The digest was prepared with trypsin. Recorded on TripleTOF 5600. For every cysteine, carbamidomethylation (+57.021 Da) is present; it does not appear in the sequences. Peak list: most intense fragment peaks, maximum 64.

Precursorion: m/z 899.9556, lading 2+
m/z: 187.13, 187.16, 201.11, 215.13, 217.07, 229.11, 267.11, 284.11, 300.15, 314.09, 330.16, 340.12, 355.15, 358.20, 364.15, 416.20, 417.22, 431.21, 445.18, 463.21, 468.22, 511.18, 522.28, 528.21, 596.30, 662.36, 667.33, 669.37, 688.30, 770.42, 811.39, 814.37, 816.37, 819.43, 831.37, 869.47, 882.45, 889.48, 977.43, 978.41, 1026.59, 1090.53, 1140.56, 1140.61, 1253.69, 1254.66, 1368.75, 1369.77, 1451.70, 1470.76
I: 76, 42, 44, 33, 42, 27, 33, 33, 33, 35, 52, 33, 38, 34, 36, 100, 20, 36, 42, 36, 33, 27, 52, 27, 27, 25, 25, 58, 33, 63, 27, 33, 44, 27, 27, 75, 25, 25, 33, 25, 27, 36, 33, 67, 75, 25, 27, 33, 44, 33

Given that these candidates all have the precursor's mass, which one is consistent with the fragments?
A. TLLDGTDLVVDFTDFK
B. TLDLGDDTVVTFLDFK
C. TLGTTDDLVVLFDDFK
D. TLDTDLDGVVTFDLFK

Pick D, TLDTDLDGVVTFDLFK.

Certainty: 99%
Labelled peaks:
330.16  b3
364.15  internal TFD
431.21  b4
463.21  internal VTFD
522.28  y4
669.37  y5
770.42  y6
831.37  b8
869.47  y7
1140.61  y10
1253.69  y11